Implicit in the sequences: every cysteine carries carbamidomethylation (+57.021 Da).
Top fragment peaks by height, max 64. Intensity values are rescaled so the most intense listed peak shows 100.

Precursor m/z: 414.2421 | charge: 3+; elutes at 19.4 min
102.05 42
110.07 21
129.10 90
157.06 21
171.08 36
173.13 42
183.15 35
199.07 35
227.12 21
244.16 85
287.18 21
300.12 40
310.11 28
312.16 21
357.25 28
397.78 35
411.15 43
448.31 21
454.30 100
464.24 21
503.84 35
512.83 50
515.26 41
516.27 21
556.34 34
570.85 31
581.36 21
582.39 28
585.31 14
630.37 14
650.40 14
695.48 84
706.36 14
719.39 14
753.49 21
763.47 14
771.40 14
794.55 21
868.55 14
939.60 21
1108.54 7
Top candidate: ESETVLKPLPK 0.99
Modified residues: none; Molecular formula: C56H97N13O18; Precursor error: -2.4 ppm; Explained intensity: 50%; Bonds covered: 9 of 10; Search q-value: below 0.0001; Observed mass: 1239.704 Da; Stretches of unproven order: P10-K11
Peaks accounted for: {"y2": 244.16, "y3": 357.25, "y4": 454.30, "y5": 582.39, "y6": 695.48, "y7": 794.55, "y7 2+": 397.78, "y8 2+": 448.31, "y9 2+": 512.83, "y10 2+": 556.34, "y1-H2O": 129.10, "b2-H2O": 199.07, "a1": 102.05}

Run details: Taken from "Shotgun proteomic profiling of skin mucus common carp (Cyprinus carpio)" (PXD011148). The sample was prepared from Cyprinus carpio. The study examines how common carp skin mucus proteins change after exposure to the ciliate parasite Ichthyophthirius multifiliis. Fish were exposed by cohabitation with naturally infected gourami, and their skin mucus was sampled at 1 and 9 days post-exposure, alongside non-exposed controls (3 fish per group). Experimental condition: material: skin mucus; treatment: Ichthyophthirius multifiliis exposure by cohabitation; time: 1 day post-exposure; group: exposed 1 day. Digest: trypsin. MS used: TripleTOF 5600.